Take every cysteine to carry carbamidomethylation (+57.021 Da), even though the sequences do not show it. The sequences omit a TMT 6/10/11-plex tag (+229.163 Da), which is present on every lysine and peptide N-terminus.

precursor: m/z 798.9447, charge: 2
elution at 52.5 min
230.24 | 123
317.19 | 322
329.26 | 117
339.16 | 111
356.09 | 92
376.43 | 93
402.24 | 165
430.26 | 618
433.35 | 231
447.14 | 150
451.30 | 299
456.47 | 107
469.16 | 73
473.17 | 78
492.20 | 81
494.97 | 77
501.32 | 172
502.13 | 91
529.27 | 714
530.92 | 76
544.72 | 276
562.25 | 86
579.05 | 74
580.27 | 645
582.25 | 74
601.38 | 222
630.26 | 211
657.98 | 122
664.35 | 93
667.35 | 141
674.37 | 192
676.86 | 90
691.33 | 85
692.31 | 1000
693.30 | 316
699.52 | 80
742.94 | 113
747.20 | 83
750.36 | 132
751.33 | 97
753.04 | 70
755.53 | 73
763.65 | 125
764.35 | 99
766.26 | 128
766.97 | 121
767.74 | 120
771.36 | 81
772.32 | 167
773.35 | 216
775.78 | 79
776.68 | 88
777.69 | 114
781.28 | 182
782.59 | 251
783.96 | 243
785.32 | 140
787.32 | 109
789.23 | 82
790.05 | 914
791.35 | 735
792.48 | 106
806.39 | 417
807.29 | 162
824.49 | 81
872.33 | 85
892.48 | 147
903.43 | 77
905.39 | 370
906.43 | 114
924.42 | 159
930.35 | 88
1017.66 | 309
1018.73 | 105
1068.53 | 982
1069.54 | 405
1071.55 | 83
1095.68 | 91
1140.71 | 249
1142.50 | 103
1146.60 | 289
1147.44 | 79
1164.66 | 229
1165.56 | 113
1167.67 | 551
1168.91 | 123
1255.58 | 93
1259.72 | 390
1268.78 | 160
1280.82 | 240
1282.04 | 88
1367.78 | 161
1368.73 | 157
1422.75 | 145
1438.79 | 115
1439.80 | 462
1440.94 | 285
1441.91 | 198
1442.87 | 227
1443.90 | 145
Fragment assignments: 451.30 y3; 580.27 y4; 806.39 y6; 905.39 y7; 1068.53 y8; 1167.67 y9; 1280.82 y10; 317.19 b1; 430.26 b2; 529.27 b3; 692.31 b4; 791.35 b5; 1017.66 b7; 1146.60 b8; 1259.72 b9; 1422.75 b10; 562.25 y4-H2O; 691.33 y5-H2O; 674.37 b4-H2O; 402.24 a2; 501.32 a3; 664.35 a4; 790.05 precursor-H2O++; 693.30 b4 isotope; 792.48 b5 isotope; 807.29 y6 isotope; 906.43 y7 isotope; 1018.73 b7 isotope; 1069.54 y8 isotope; 1147.44 b8 isotope
Likeliest peptide: SLVYVPEEIYR
Certainty: confident
Next best: none
PTMs: only the fixed ones
Backbone bonds with an ion: 9 of 10
From protein: Leucine-rich repeat-containing protein 1 (LRRC1, Q9BTT6)
Protein positions: 23-33
Taxon: Homo sapiens
Precursor neutral mass: 1595.875 Da
Peptide ends: one end was not made by the enzyme
Order taken from the database: P6-E7

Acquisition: The sample was obtained from Homo sapiens. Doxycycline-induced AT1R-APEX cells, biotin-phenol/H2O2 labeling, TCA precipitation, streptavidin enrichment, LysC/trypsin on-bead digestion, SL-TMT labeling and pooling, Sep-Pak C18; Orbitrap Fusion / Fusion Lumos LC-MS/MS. Experimental condition: material: cells (streptavidin-enriched proximity-labeled proteins); genotype: doxycycline-inducible AT1R-APEX overexpression; extract: biotin-streptavidin enrichment; method: TMT multiplexed labeling, Orbitrap. Digested with trypsin. Fragmentation technique: CID. The fragment scans are low resolution (about ±0.5 m/z).